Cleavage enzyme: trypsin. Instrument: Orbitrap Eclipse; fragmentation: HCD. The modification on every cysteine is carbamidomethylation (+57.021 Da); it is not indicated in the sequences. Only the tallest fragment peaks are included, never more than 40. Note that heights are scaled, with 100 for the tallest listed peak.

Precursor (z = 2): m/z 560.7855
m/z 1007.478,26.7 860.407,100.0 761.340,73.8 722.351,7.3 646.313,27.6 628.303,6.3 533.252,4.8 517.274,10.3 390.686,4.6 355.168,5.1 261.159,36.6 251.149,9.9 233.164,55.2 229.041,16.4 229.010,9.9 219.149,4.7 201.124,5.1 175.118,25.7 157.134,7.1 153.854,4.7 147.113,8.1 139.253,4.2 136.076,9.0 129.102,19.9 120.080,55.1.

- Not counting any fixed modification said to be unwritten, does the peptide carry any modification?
  Negative.

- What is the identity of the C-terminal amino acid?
  Arginine, i.e. R.

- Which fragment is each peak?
  175.118 = y1 | 517.274 = y4 | 646.313 = y5 | 761.340 = y6 | 860.407 = y7 | 1007.478 = y8 | 261.159 = b2 | 628.303 = y5-H2O | 233.164 = a2 | 120.080 = F immonium

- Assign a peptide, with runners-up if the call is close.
  LFVDENLDR
Reliability: 0.99
Could also be: none

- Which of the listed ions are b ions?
  b2.